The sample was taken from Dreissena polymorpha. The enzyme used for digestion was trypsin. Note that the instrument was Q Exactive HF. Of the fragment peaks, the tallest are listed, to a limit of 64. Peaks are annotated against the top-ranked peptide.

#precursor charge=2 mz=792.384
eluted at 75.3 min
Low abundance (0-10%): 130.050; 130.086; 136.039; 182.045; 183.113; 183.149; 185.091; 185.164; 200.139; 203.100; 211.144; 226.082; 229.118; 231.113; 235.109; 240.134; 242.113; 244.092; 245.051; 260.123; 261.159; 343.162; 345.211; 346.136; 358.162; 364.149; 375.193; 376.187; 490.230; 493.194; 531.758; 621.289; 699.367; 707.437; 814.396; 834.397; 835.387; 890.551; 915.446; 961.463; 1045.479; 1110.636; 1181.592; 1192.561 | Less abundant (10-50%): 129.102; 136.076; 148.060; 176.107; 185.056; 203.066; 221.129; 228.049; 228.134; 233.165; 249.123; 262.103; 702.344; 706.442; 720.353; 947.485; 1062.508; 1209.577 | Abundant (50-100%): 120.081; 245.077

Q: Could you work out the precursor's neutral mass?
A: 1582.753 Da, calculated as (m/z − 1.00728) × 2.

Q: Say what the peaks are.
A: 120.081 (F immonium), 130.050 (y1-H2O), 148.060 (y1), 200.139 (int(NL-CO)), 221.129 (a2), 228.134 (int(NL)), 229.118 (int(LD)), 231.113 (b2-H2O), 233.165 (int(FL-CO)), 244.092 (y2-H2O), 245.077 (y2-NH3), 249.123 (b2), 261.159 (int(FL)), 262.103 (y2), 343.162 (int(NLD)), 346.136 (b3-H2O), 358.162 (y3-NH3), 364.149 (b3), 376.187 (int(LDF)), 490.230 (int(NLDF)), 493.194 (b4), 531.758 (b9++), 621.289 (b5), 702.344 (b6-H2O), 720.353 (b6), 834.397 (b7), 947.485 (b8), 1045.479 (b9-NH3), 1062.508 (b9), 1192.561 (b10-NH3), 1209.577 (b10)

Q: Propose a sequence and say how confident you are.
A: FTDEKVNLDFLNE
Confidence: 0.99

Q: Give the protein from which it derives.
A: Peptidase S1 domain-containing protein (DPMN_016814, A0A9D4NFA6), residues 293 to 305.

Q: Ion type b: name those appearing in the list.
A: b2, b3, b4, b5, b6, b7, b8, b9 and b10.